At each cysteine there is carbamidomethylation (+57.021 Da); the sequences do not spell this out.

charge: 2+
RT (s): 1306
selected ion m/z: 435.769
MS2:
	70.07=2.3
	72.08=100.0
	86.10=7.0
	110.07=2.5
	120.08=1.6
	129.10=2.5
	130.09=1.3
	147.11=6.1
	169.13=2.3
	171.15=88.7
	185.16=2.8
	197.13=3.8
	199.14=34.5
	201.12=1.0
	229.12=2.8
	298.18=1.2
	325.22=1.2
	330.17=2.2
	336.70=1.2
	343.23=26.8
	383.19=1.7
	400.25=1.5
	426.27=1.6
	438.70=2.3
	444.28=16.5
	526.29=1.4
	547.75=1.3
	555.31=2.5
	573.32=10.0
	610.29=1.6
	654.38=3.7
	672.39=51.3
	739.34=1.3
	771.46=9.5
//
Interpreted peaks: y_1 +K 147.11 | y_3 +PV 343.23 | y_4 +T 444.28 | y_5 +E 573.32 | y_6 +V 672.39 | y_6^2+ 336.70 | y_7 +V 771.46 | b_2 +VV 199.14 | y_1-H2O 129.10 | y_1-NH3 130.09 | y_3-H2O 325.22 | y_4-H2O 426.27 | y_5-H2O 555.31 | y_6-H2O 654.38 | a_2 171.15 | int(PV-CO) 169.13 | int(PV) 197.13 | int(VE-CO) 201.12 | int(VE) 229.12 | int(TPV) 298.18 | int(VET) 330.17 | P immonium 70.07 | V immonium 72.08
Top hit: VVVETPVK
Match probability: 99%
Modified residues: none
Intensity explained: 94%
Cleavages seen: 6 of 7
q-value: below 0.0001
From protein: Chaperone protein DnaJ (dnaJ, Q7N8Y3)
Taxon: Photorhabdus laumondii
Measured neutral mass: 869.523 Da
Order not shown by the fragments: P6-V7

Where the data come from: The material is from Photorhabdus laumondii. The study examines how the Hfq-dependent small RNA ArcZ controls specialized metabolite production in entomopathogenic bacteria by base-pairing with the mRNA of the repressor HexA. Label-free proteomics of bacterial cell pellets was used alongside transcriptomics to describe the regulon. The protease here was trypsin. MS instrument: Q Exactive.